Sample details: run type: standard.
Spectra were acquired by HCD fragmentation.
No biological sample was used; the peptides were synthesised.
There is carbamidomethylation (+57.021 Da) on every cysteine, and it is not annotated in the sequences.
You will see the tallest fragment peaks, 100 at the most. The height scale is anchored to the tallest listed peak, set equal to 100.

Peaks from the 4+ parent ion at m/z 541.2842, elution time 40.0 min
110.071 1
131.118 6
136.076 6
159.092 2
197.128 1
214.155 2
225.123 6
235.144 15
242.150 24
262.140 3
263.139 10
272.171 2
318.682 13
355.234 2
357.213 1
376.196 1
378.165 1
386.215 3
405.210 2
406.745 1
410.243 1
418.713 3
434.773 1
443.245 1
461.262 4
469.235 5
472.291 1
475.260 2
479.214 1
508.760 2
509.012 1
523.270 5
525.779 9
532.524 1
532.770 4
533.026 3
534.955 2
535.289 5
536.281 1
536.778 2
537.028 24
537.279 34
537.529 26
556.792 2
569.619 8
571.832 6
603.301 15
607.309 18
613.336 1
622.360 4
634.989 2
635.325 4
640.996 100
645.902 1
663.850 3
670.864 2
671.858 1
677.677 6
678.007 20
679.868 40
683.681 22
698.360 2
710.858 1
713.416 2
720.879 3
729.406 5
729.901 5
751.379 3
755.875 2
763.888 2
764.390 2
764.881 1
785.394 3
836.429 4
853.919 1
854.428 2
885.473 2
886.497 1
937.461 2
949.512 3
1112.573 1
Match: LQITHENIYLWDIHNPR
Confidence: high
Competing matches: none close
Chemical formula: C99H148N28O27; Theoretical neutral mass: 2161.1069 Da; Mass error: +0.4 ppm; Observed mass: 2161.108 Da; Order taken from the database: P16-R17
Fragment annotation:
immonium H: 110.071
immonium Y: 136.076
immonium W: 159.092
a2: 214.155
b2-NH3: 225.123
b2: 242.150
y4++: 262.140
y2: 272.171
y5++: 318.682
b3: 355.234
y6++: 376.196
y3: 386.215
y9+++: 405.210
b7++: 418.713
y7++: 469.235
b8++: 475.260
y4: 523.270
y8++: 525.779
parent-H2O++++: 536.778
parent-NH3++++: 537.028
parent-NH3++++ 13C: 537.279
parent-NH3++++ 13C2: 537.529
b9++: 556.792
y13+++: 569.619
y14+++: 603.301
y9++: 607.309
b10++: 613.336
y15+++: 640.996
y10++: 663.850
y16+++: 683.681
y11++: 720.879
y6: 751.379
b12++: 763.888
b12++ 13C: 764.390
y12++: 785.394
b7: 836.429
y13++: 853.919
y13++ 13C: 854.428
y7: 937.461
b8: 949.512
b9: 1112.573